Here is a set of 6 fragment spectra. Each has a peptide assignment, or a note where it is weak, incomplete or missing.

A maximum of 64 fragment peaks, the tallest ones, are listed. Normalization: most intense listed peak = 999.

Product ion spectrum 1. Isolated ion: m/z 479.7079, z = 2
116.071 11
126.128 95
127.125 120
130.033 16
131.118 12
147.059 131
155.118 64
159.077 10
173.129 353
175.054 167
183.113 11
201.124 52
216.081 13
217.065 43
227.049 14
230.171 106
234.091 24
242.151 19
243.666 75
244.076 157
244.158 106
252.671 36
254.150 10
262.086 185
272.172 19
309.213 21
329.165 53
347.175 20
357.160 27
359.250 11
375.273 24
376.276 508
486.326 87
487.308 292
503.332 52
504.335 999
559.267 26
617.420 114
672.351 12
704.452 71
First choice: no reliable match

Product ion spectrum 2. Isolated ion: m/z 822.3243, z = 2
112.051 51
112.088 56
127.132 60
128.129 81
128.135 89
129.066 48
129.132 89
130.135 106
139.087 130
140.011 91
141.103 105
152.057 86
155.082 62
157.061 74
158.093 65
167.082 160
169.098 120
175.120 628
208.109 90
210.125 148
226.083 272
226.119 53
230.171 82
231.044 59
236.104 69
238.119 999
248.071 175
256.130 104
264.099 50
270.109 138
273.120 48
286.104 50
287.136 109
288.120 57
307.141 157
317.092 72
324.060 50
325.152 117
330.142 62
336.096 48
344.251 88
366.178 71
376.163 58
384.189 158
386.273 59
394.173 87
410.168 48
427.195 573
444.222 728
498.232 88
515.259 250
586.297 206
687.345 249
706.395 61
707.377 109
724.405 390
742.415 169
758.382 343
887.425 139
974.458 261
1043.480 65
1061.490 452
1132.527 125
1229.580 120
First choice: SC[Carbamidomethyl]S[Phospho]PASSEATAAPGDR, 0.99
Protein match: Motor neuron and pancreas homeobox protein 1 (Mnx1, Q9QZW9)
Assigned peaks: 112.088 is imm. R-NH3, 141.103 is int(PA-CO), 155.082 is int(PG), 158.093 is y1-NH3, 169.098 is int(PA), 175.120 is y1, 226.119 is int(APG), 238.119 is int(PAS-H2O), 248.071 is b2, 256.130 is int(PAS), 270.109 is int(PGD), 273.120 is y2-NH3, 288.120 is int(SEA), 317.092 is b3-H3PO4, 330.142 is y3-NH3, 336.096 is int(S[Phospho]PA), 427.195 is y4-NH3, 444.222 is y4, 498.232 is y5-NH3, 515.259 is y5, 586.297 is y6, 687.345 is y7, 758.382 is y8, 887.425 is y9, 974.458 is y10, 1043.480 is y11-H2O, 1061.490 is y11, 1132.527 is y12, 1229.580 is y13

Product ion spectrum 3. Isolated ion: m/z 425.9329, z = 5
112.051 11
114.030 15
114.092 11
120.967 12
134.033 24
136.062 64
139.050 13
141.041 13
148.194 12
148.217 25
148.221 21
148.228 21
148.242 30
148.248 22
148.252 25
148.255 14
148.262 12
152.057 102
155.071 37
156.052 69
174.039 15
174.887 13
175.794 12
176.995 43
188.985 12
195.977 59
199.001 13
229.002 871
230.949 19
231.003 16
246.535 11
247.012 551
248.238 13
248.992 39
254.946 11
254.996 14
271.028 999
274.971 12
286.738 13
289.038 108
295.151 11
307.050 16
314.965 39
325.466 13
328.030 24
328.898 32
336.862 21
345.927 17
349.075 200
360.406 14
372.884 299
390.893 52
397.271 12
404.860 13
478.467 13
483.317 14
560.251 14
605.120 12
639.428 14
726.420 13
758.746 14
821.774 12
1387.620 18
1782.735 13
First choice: none found

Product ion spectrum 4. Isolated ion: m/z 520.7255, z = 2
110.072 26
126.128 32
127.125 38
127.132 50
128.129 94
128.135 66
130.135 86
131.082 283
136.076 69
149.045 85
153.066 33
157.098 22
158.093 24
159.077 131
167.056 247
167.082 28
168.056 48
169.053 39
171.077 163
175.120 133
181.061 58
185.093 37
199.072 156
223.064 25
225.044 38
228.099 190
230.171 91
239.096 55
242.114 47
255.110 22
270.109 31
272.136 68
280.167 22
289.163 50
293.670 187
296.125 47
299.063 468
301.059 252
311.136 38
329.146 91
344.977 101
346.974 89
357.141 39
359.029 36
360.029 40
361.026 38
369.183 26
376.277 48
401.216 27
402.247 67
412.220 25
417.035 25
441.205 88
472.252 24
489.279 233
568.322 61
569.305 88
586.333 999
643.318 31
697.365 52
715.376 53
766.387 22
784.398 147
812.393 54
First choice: SAES[Phospho]PQVSR, 0.95; else SAS[Phospho]EPSLNR, 0.05
Protein match: Pancreatic progenitor cell differentiation and proliferation factor (Ppdpf, Q9CR37)
Assigned peaks, taking the likeliest candidate: 131.082 is a2, 158.093 is y1-NH3, 159.077 is b2, 175.120 is y1, 270.109 is b3-H2O, 293.670 is y5^2, 357.141 is b4-H3PO4, 412.220 is int(PQVS), 472.252 is y4-NH3, 489.279 is y4, 568.322 is y5-H2O, 569.305 is y5-NH3, 586.333 is y5, 784.398 is y7-H3PO4

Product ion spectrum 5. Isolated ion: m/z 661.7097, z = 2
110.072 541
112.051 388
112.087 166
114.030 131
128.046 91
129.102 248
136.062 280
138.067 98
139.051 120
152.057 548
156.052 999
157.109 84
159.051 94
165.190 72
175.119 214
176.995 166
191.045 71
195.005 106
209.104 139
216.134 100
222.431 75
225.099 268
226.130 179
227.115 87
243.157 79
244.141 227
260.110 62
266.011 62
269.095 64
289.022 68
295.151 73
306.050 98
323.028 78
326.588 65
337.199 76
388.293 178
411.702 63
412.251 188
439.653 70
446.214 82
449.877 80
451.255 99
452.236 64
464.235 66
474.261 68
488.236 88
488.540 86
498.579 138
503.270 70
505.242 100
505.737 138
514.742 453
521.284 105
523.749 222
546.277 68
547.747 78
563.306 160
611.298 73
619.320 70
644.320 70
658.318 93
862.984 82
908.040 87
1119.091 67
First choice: unidentified

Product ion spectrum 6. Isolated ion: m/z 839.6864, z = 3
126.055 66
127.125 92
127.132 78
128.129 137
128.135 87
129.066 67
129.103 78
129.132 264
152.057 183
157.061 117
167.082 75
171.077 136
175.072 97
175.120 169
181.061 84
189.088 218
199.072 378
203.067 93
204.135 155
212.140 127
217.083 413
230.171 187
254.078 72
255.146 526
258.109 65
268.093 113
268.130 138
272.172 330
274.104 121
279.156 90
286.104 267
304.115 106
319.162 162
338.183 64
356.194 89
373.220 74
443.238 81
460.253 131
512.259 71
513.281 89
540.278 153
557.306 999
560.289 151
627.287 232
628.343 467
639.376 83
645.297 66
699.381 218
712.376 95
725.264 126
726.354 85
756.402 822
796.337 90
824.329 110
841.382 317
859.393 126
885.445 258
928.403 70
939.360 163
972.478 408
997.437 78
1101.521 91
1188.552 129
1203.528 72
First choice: GTQRS[Phospho]DVDSSSESESEGAAPSTPR, 0.85; else GT[Phospho]QRSDVDSSSESESEGAAPSTPR, 0.10
Protein match: Treacle protein (Tcof1, O08784)
Assigned peaks, taking the likeliest candidate: 129.066 is int(GA), 157.061 is int(SS-H2O), 171.077 is int(ST-H2O), 175.072 is int(SS), 175.120 is y1, 189.088 is int(ST), 199.072 is int(SE-H2O), 203.067 is int(DS), 217.083 is int(SE), 255.146 is y2-NH3, 258.109 is int(EGA), 272.172 is y2, 274.104 is int(SEG), 279.156 is y5^2, 286.104 is int(SSE-H2O), 304.115 is int(SSE), 356.194 is y3-NH3, 373.220 is y3, 443.238 is b4, 460.253 is y4, 512.259 is b5-H3PO4, 540.278 is y5-NH3, 557.306 is y5, 627.287 is b6-H3PO4, 628.343 is y6, 699.381 is y7, 725.264 is b6, 726.354 is b7-H3PO4, 756.402 is y8, 796.337 is a7, 824.329 is b7, 841.382 is b8-H3PO4, 885.445 is y9, 939.360 is b8, 972.478 is y10, 1101.521 is y11, 1188.552 is y12

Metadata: The specimen is from Mus musculus.